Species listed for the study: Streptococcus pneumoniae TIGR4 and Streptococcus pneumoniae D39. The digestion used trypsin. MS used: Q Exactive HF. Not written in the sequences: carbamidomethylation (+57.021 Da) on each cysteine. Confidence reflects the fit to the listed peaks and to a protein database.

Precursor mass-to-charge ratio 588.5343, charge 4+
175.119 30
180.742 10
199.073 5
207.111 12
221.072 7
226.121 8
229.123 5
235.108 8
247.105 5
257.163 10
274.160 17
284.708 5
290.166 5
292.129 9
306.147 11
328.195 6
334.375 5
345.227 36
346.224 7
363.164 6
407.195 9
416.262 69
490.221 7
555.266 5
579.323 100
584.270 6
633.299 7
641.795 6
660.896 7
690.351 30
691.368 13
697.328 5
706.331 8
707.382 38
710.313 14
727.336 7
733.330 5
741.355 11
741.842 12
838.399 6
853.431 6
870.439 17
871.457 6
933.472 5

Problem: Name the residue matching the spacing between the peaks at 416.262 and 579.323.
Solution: A difference of 163.061 is observed; it matches tyrosine (Y), residue mass 163.063.

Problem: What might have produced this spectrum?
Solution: KDYTSDKISENEAYQYAAVR [0.99]

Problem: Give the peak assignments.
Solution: 175.119 y1 | 207.111 internal AY-28 | 226.121 b2-18 | 235.108 internal AY | 257.163 y2-17 | 290.166 y5^2 | 292.129 internal YQ | 306.147 internal YAA | 328.195 y3-17 | 345.227 y3 | 363.164 internal AYQ | 407.195 b3 | 416.262 y4 | 490.221 b4-18 | 579.323 y5 | 584.270 b10^2 | 690.351 y6-17 | 707.382 y6 | 710.313 b6 | 741.355 b13^2 | 838.399 b7 | 853.431 y7-17 | 870.439 y7 | 933.472 b8-18

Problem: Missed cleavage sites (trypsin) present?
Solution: No cut occurred after K1 and K7, so the count is 2.

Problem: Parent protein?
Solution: Glucose-6-phosphate isomerase (pgi, Q04IA2, Streptococcus pneumoniae), residues 239 to 258.

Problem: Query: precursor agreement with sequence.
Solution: The m/z should be 588.5342 in theory, so the error is +0.2 ppm.

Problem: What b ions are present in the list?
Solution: b3, b6, b7, b10 and b13.